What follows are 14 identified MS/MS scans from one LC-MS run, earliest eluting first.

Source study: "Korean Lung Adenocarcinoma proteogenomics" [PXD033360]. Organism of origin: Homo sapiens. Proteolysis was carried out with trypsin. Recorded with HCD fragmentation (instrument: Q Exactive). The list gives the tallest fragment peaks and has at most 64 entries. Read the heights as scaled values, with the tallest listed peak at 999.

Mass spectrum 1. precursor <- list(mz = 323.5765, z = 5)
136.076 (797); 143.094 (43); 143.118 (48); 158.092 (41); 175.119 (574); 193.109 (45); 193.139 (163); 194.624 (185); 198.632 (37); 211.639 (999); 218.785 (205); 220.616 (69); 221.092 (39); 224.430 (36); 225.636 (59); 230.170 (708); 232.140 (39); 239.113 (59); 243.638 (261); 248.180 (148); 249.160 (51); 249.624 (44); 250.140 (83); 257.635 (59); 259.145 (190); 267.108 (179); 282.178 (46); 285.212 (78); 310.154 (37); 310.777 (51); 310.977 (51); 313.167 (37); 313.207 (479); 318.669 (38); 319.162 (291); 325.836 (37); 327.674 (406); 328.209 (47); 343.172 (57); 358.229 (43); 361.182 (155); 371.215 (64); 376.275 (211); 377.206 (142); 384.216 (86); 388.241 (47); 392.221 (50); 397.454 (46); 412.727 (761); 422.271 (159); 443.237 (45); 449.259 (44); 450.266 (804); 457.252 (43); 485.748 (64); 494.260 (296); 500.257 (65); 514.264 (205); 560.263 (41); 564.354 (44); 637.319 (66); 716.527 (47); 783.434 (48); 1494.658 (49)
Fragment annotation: {"b2-CH4SO": 450.266, "imm(Y)": 136.076, "y7++": 412.727, "whole tag": 230.170, "y1": 175.119, "y2-H2O": 313.207, "y5++": 327.674, "y8++": 494.260, "y5-NH3++": 319.162, "y5+++": 218.785, "b2": 514.264, "y4++": 259.145, "y3++": 194.624, "HE internal": 267.108, "b1": 377.206, "y6++": 384.216, "y4-H2O++": 250.140, "y5-NH3": 637.319, "y4-NH3": 500.257, "y8-NH3++": 485.748, "y3-NH3": 371.215, "HE-CO internal": 239.113, "b2++": 257.635, "EGR internal": 343.172, "parent-CH4SO^5 13C": 310.977, "parent-CH4SO^5": 310.777, "b5-CH4SO": 783.434, "y3": 388.241, "y1-NH3": 158.092, "YG internal": 221.092, "y5-H2O++": 318.669}
Sequences that fit:
#1 (tmt)-M(ox)HLYGLHEGRR | secure
Chemical formula: C67[13C]4H113N22[15N]O18S | Mass error: +0.1 ppm | Share of listed intensity explained: 68% | Order taken from the database: G9-R10

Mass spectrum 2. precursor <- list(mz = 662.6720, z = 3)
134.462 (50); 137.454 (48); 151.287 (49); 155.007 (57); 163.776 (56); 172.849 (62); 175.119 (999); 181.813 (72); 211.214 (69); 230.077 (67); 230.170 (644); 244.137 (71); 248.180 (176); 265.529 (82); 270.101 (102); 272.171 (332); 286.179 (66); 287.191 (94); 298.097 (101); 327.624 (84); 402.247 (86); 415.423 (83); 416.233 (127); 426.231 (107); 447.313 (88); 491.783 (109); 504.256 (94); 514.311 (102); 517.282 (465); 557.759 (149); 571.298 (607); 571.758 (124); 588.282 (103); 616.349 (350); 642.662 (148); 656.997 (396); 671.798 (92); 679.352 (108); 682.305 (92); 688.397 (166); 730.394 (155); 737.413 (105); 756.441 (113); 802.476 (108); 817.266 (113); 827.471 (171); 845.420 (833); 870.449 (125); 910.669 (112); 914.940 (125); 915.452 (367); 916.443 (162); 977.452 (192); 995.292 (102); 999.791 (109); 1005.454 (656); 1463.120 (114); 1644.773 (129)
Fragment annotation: {"y1": 175.119, "b6": 845.420, "b7": 1005.454, "whole tag": 230.170, "y9++": 571.298, "b3": 517.282, "parent-NH3+++": 656.997, "b4": 616.349, "a7": 977.452, "y7-NH3": 827.471, "b5": 730.394, "b2": 416.233, "b8++": 571.758, "y6-NH3": 756.441, "y4-NH3": 514.311, "C(cam)H-CO internal": 270.101, "C(cam)H internal": 298.097, "b1": 287.191, "b10++": 671.798, "ND internal": 230.077}
Sequences that fit:
#1 (tmt)-GETVNDC(cam)HAEIISRR | secure
Chemical formula: C78[13C]4H137N26[15N]O28S | Mass error: -0.5 ppm | Share of listed intensity explained: 60% | Order taken from the database: A9-E10, I11-R14

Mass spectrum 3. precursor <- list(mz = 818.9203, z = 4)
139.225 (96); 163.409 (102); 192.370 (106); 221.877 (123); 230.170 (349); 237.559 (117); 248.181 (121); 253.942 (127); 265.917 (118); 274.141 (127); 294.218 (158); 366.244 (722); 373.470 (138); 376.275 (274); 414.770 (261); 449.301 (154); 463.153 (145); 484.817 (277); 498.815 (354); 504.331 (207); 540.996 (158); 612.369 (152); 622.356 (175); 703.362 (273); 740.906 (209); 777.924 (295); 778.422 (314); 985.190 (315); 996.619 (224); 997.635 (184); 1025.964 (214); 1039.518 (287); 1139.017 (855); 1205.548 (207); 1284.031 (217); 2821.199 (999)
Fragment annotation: {"y17++": 1139.017, "b3++": 366.244, "b6++": 498.815, "whole tag": 230.170, "y1": 376.275, "y10++": 703.362, "b4++": 414.770, "b6": 996.619, "y15++": 1025.964, "b10++": 740.906, "y2": 504.331, "b1++": 294.218}
Sequences that fit:
#1 (tmt)-K(tmt)SGPPAPEEEEEEERQSGNTEQK(tmt) | probable
Chemical formula: C128[13C]12H225N34[15N]3O52 | Mass error: +3.3 ppm | Share of listed intensity explained: 45% | Order taken from the database: S2-G3, P5-A6, P7-E8, E14-E21

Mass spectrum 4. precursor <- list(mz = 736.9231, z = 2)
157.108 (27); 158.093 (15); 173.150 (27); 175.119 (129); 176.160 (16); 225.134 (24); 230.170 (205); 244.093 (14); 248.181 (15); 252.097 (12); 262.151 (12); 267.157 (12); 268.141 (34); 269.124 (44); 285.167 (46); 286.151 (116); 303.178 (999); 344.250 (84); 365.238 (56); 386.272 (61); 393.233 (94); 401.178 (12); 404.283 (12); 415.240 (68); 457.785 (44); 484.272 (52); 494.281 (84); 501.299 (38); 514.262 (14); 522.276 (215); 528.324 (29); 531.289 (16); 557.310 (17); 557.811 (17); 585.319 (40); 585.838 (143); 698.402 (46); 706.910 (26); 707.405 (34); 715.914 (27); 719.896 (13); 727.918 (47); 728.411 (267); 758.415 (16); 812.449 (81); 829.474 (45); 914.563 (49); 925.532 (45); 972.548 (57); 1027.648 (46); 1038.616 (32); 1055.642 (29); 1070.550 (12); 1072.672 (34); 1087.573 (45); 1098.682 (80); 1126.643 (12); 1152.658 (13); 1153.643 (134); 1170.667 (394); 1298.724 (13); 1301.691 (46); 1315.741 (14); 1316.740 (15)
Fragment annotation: {"y2": 303.178, "b8": 1170.667, "parent-NH3++": 728.411, "whole tag": 230.170, "b8++": 585.838, "b8-NH3": 1153.643, "y1": 175.119, "y2-NH3": 286.151, "b5-NH3": 812.449, "b5++": 415.240, "b1": 386.272, "y8": 972.548, "b2-NH3": 484.272, "parent-H2O++": 727.918, "b4-NH3": 698.402, "y2-H2O": 285.167, "a7": 1027.648, "b6-NH3": 925.532, "b5": 829.474, "y9": 1087.573, "b3-NH3": 585.319, "b2": 501.299, "b7-NH3": 1038.616, "b7": 1055.642, "b7++": 528.324, "y1-H2O": 157.108, "y4": 531.289, "y6": 758.415, "y1-NH3": 158.093, "y4-NH3": 514.262, "DQ internal": 244.093, "b9": 1298.724, "b8-H2O": 1152.658, "y3-NH3": 401.178, "y9-NH3": 1070.550}
Sequences that fit:
#1 (tmt)-RDTINLLDQR | secure
Chemical formula: C59[13C]4H110N19[15N]O20 | Mass error: +0.5 ppm | Share of listed intensity explained: 74% | Order taken from the database: T3-I4

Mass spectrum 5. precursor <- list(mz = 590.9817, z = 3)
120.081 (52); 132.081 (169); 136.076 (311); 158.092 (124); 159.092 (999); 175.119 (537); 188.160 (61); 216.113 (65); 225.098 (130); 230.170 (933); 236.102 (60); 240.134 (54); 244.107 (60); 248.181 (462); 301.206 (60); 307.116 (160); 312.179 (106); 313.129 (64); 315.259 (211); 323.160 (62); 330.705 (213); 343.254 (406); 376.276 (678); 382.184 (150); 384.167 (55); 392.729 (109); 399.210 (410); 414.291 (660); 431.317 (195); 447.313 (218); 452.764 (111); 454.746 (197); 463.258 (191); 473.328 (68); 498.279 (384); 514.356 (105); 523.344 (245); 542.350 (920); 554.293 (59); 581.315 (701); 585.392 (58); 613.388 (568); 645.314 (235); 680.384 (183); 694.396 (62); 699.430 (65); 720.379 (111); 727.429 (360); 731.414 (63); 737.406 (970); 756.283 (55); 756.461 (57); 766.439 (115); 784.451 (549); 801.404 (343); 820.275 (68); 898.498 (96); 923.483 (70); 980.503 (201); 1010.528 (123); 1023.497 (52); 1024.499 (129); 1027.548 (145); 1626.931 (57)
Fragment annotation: {"imm(W)": 159.092, "y7-CH4SO": 737.406, "whole tag": 230.170, "b3": 542.350, "y5-CH4SO": 581.315, "b2": 414.291, "b4": 613.388, "b6": 784.451, "y1": 175.119, "y3": 399.210, "b1": 343.254, "y4": 498.279, "b5": 727.429, "y7": 801.404, "y5": 645.314, "a1": 315.259, "y9-CH4SO": 980.503, "y6-CH4SO": 680.384, "y3-NH3": 382.184, "b8": 1027.548, "SH internal": 225.098, "y1-NH3": 158.092, "b8-NH3": 1010.528, "b6-H2O": 766.439, "y2": 312.179, "a3": 514.356, "y8-CH4SO": 923.483, "a5": 699.430, "GW-CO internal": 216.113, "y5++": 323.160, "GW internal": 244.107, "a4": 585.392, "a6": 756.461}
Sequences that fit:
#1 (tmt)-LAQANGWGVM(ox)VSHR | secure
Chemical formula: C74[13C]4H124N23[15N]O21S | Mass error: +2.0 ppm | Share of listed intensity explained: 71% | Order taken from the database: none

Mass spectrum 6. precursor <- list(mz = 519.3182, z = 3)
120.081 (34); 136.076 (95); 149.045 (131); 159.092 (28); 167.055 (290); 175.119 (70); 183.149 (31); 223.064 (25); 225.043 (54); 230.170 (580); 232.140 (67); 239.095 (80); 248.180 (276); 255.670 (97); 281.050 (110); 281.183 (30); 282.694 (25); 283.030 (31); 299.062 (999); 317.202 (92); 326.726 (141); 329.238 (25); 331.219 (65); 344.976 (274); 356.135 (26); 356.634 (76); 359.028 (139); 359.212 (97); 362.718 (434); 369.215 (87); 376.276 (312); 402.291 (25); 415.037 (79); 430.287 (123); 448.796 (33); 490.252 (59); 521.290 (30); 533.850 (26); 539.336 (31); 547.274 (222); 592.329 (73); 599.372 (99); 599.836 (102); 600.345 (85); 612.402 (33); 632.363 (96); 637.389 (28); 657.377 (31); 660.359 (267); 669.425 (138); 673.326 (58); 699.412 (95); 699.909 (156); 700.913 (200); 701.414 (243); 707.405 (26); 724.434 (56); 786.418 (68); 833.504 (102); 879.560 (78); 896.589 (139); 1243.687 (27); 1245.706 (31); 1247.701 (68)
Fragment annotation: {"whole tag": 230.170, "y1": 376.276, "b4": 660.359, "b3": 547.274, "y6": 896.589, "y4-NH3": 669.425, "y9++": 599.372, "b1": 359.212, "a4": 632.363, "y6-NH3": 879.560, "a1": 331.219, "b2": 490.252, "y3-NH3": 612.402, "y6++": 448.796, "y8++": 533.850}
Sequences that fit:
#1 (tmt)-EMGIPLGPRK(tmt) | secure
Chemical formula: C64[13C]8H124N16[15N]2O17S | Mass error: +0.4 ppm | Share of listed intensity explained: 29% | Order taken from the database: P5-R9

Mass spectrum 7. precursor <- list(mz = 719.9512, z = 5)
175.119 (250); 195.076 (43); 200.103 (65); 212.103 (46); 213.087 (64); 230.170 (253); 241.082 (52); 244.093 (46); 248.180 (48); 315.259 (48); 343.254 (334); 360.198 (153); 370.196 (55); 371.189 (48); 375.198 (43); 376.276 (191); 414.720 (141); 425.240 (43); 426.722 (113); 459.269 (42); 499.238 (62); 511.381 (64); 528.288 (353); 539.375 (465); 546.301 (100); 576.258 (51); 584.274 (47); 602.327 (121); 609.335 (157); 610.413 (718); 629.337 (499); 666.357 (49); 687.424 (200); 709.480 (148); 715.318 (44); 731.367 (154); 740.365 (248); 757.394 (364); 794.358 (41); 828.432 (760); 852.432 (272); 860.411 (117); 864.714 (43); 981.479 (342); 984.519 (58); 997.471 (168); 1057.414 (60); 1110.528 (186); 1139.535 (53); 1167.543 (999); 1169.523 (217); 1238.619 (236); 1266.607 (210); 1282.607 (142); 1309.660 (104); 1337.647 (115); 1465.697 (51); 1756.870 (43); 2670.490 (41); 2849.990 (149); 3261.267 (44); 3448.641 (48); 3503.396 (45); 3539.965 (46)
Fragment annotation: {"b4": 610.413, "b3": 539.375, "b1": 343.254, "whole tag": 230.170, "y1": 175.119, "y10": 1169.523, "y8": 997.471, "y6": 731.367, "b5": 709.480, "y11": 1282.607, "y5": 602.327, "y7": 860.411, "a3": 511.381, "y8++": 499.238, "y10-H2O++": 576.258, "a1": 315.259, "y3": 375.198}
Sequences that fit:
#1 (tmt)-LPVAVNEQTGNGERDEM(ox)DLLGDHEENLAER | probable
Chemical formula: C145[13C]4H240N43[15N]O57S | Mass error: +3.8 ppm | Share of listed intensity explained: 32% | Order taken from the database: P2-V3, N6-L19, G21-D22, N26-L27, A28-E29

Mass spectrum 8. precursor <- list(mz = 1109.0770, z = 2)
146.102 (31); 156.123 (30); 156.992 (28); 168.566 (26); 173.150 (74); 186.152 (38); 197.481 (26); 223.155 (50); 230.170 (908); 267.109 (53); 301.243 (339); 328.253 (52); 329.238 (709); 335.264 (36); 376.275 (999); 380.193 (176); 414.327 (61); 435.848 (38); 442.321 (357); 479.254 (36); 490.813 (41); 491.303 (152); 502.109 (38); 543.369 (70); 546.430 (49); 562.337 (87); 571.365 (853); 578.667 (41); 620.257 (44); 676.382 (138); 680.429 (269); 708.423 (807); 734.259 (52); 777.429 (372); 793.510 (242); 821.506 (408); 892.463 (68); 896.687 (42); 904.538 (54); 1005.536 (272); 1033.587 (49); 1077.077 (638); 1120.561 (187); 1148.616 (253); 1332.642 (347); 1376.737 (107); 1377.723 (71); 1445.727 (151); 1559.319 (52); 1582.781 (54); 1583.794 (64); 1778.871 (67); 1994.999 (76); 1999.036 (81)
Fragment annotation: {"y1": 376.275, "whole tag": 230.170, "b3": 571.365, "b4": 708.423, "b1": 329.238, "parent-CH4SO++": 1077.077, "b5": 821.506, "y5": 777.429, "b2": 442.321, "y10-CH4SO": 1332.642, "a1": 301.243, "y7": 1005.536, "a4": 680.429, "b8-CH4SO": 1148.616, "a5": 793.510, "y8": 1120.561, "IEH internal": 380.193, "y2": 491.303, "y11-CH4SO": 1445.727, "y4": 676.382, "y3": 562.337, "a3": 543.369, "y6": 892.463, "y12-CH4SO 13C": 1583.794, "a2": 414.327, "b6-CH4SO": 904.538, "y12-CH4SO": 1582.781, "EH internal": 267.109, "b7-CH4SO": 1033.587}
Sequences that fit:
#1 (tmt)-VIEHIM(ox)EDLDTNADK(tmt) | secure
Chemical formula: C89[13C]8H159N21[15N]2O33S | Mass error: -0.3 ppm | Share of listed intensity explained: 88% | Order taken from the database: M6-E7

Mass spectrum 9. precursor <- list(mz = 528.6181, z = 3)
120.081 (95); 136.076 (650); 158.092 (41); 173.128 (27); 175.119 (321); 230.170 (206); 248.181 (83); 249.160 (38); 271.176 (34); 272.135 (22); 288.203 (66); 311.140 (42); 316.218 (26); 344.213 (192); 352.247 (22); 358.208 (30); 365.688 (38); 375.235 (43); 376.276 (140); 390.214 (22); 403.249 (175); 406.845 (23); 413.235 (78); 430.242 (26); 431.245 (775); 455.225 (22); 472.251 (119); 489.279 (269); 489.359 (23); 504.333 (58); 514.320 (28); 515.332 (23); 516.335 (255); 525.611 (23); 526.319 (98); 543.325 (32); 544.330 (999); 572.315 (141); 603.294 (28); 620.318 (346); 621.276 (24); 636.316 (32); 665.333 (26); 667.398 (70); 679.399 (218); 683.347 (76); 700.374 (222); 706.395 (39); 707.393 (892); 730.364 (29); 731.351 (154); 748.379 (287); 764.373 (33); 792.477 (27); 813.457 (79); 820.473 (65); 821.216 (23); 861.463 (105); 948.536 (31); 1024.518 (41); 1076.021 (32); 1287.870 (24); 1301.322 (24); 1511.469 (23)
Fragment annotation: {"b3": 544.330, "b4": 707.393, "b2": 431.245, "imm(Y)": 136.076, "y1": 175.119, "y4": 489.279, "a3": 516.335, "y6-CH4SO": 700.374, "a4": 679.399, "whole tag": 230.170, "b1": 344.213, "a2": 403.249, "y5-CH4SO": 572.315, "y4-NH3": 472.251, "b3-H2O": 526.319, "y7-CH4SO": 813.457, "b2-H2O": 413.235, "y2": 288.203, "b5": 820.473, "y3": 375.235, "y1-NH3": 158.092, "y2-NH3": 271.176, "y6": 764.373, "y5": 636.316, "b6": 948.536, "y3-NH3": 358.208, "a5": 792.477, "a1": 316.218}
Sequences that fit:
#1 (tmt)-NSLYLQM(ox)NSLR | secure
Chemical formula: C65[13C]4H115N18[15N]O21S | Mass error: -1.0 ppm | Share of listed intensity explained: 74% | Order taken from the database: none

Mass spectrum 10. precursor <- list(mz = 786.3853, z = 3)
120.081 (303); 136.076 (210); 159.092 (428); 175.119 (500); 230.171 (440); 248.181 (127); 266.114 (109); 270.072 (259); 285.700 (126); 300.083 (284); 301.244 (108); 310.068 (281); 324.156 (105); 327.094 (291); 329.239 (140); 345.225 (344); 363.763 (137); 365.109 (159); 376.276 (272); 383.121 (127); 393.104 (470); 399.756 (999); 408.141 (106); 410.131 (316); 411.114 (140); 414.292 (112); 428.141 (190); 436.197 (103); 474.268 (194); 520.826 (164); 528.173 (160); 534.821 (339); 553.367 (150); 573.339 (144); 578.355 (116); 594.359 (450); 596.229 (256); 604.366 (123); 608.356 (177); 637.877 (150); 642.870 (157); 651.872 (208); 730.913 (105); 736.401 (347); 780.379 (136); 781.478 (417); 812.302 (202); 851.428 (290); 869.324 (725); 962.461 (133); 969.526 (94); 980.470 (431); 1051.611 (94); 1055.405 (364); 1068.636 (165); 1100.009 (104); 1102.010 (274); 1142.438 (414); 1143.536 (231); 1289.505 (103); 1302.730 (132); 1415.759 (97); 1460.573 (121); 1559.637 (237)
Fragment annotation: {"b5++": 399.756, "y7": 869.324, "y1": 175.119, "whole tag": 230.171, "imm(W)": 159.092, "b5-NH3": 781.478, "y9": 1142.438, "y8": 1055.405, "b11-NH3++": 736.401, "b8++": 534.821, "imm(F)": 120.081, "y4": 596.229, "y13": 1559.637, "b10++": 651.872, "y6": 812.302, "b9++": 608.356, "b8": 1068.636, "b10-H2O++": 642.870, "b3-NH3": 553.367, "parent-H2O+++": 780.379, "b10": 1302.730, "b3++": 285.700, "y12": 1460.573, "b2": 414.292, "y3": 436.197, "y10": 1289.505, "b8-NH3": 1051.611}
Sequences that fit:
#1 (tmt)-ALRLDVGNFSWGSEC(cam)C(cam)TR | secure
Chemical formula: C97[13C]4H158N29[15N]O31S2 | Mass error: +3.6 ppm | Share of listed intensity explained: 51% | Order taken from the database: A1-L2, L4-D5, G7-N8, S13-E14, C16-T17

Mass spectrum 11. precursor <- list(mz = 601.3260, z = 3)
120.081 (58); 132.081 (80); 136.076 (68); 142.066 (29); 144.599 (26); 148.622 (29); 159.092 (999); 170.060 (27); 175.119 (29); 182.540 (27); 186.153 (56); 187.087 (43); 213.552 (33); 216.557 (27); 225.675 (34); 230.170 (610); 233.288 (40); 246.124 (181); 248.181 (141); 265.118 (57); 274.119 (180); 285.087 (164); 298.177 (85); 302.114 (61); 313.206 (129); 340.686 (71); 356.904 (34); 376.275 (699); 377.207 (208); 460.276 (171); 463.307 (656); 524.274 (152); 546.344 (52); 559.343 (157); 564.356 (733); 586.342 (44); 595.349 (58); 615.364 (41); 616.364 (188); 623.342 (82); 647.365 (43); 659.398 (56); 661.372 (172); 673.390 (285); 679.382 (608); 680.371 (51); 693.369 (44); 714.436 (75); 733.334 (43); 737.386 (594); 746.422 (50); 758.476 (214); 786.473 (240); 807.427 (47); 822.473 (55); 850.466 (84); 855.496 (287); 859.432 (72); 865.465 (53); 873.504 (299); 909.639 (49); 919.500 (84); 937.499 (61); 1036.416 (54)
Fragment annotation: {"imm(W)": 159.092, "y3": 564.356, "y1": 376.275, "y2": 463.307, "whole tag": 230.170, "y4": 679.382, "b5": 737.386, "b7-CH4SO": 873.504, "b5-CH4SO": 673.390, "b6-CH4SO": 786.473, "b1": 377.207, "b4-CH4SO": 616.364, "SW-CO internal": 246.124, "SW internal": 274.119, "y4-H2O": 661.372, "b2-CH4SO": 460.276, "b3-CH4SO": 559.343, "b2": 524.274, "b6": 850.466, "b3": 623.342, "WD internal": 302.114, "b7": 937.499, "imm(F)": 120.081, "a3": 595.349, "a6": 822.473, "y5": 865.465, "y3-H2O": 546.344}
Sequences that fit:
#1 (tmt)-M(ox)FVGGLSWDTSK(tmt) | secure
Chemical formula: C76[13C]8H130N16[15N]2O23S | Mass error: +4.2 ppm | Share of listed intensity explained: 76% | Order taken from the database: none

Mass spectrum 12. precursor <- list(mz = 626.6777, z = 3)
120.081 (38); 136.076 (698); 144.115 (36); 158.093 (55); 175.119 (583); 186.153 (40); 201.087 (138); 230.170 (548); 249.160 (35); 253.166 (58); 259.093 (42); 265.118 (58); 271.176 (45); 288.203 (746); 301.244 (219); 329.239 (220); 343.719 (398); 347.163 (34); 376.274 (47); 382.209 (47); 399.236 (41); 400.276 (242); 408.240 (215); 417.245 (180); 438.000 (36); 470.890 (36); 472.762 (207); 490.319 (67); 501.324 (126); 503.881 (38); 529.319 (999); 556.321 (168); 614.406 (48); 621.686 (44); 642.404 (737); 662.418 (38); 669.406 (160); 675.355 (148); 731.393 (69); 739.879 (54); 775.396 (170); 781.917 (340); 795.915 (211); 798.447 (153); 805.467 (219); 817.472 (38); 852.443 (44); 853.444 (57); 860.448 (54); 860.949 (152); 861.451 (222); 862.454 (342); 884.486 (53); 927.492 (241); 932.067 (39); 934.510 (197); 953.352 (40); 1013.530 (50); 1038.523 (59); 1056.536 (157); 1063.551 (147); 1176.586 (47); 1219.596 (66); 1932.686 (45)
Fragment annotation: {"b3": 529.319, "y2": 288.203, "b4": 642.404, "imm(Y)": 136.076, "y1": 175.119, "whole tag": 230.170, "y5++": 343.719, "b2": 400.276, "y7-NH3": 927.492, "b1": 329.239, "a1": 301.244, "b5": 805.467, "y6++": 408.240, "b11++": 795.915, "y7++": 472.762, "b6": 934.510, "y3": 417.245, "y12++": 775.396, "y4-NH3": 556.321, "y5-NH3": 669.406, "y8-NH3": 1056.536, "y6-NH3": 798.447, "y10++": 675.355, "b7": 1063.551, "AE internal": 201.087, "a3": 501.324, "b10++": 731.393, "y9-NH3": 1219.596, "y1-NH3": 158.093, "y11++": 739.879, "a4": 614.406, "y2-NH3": 271.176, "EE internal": 259.093, "y3-H2O": 399.236}
Sequences that fit:
#1 (tmt)-VAELYEEELRELR | secure
Chemical formula: C80[13C]4H137N20[15N]O27 | Mass error: +0.8 ppm | Share of listed intensity explained: 79% | Order taken from the database: L9-R10

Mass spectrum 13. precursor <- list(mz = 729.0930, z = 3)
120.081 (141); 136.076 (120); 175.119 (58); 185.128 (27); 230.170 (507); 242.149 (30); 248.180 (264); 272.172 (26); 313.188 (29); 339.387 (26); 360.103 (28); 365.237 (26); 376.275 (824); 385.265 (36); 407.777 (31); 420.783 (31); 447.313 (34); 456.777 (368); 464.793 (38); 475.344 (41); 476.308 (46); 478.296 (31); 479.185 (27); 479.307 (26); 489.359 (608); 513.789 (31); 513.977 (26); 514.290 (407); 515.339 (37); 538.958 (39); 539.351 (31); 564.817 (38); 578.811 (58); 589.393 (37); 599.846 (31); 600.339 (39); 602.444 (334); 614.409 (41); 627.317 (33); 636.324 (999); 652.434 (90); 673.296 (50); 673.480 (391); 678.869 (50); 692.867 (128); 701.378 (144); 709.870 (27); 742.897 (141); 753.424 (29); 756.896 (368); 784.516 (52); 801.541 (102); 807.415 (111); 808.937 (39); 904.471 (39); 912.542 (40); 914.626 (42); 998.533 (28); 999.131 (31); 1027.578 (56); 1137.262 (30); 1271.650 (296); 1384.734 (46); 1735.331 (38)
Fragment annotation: {"b9++": 636.324, "y1": 376.275, "y2": 489.359, "whole tag": 230.170, "b7++": 514.290, "y4": 673.480, "b6++": 456.777, "b11++": 756.896, "y3": 602.444, "b9": 1271.650, "b10++": 692.867, "y5": 801.541, "b4-NH3": 652.434, "b8++": 578.811, "b7": 1027.578, "y5-NH3": 784.516, "b10": 1384.734, "y6": 914.626, "b6": 912.542, "b9-H2O++": 627.317, "b3-NH3": 539.351, "LQ internal": 242.149, "LQA internal": 313.188, "DDE internal": 360.103, "AL internal": 185.128}
Sequences that fit:
#1 (tmt)-RLGLQDDEDLQALLK(tmt) | secure
Chemical formula: C90[13C]8H167N23[15N]2O30 | Mass error: +2.4 ppm | Share of listed intensity explained: 74% | Order taken from the database: R1-D6

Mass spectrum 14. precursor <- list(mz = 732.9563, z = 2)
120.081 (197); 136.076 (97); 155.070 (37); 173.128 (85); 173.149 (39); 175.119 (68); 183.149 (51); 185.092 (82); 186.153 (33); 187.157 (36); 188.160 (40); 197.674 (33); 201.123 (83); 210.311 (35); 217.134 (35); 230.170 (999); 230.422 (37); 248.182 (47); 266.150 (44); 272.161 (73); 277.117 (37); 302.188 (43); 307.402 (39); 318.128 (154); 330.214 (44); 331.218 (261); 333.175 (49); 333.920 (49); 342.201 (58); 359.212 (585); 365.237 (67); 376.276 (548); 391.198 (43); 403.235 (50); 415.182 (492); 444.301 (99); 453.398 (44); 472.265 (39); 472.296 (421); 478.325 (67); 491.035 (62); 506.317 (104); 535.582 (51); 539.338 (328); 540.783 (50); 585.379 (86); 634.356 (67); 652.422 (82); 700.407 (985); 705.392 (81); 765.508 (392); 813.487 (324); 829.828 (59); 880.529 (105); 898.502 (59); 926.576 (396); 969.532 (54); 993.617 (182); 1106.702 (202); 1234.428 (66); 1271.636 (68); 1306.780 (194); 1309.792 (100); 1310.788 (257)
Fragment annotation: {"whole tag": 230.170, "b4": 700.407, "b1": 359.212, "y1": 376.276, "b2": 472.296, "b6": 926.576, "y4": 765.508, "y2": 539.338, "b5": 813.487, "a1": 331.218, "y7": 1106.702, "y6": 993.617, "y5": 880.529, "a2": 444.301, "imm(Y)": 136.076, "b3": 585.379, "y3": 652.422, "LLD internal": 342.201}
Sequences that fit:
#1 (tmt)-ELLDLLYK(tmt) | secure
Chemical formula: C64[13C]8H119N11[15N]2O18 | Mass error: -1.7 ppm | Share of listed intensity explained: 63% | Order taken from the database: none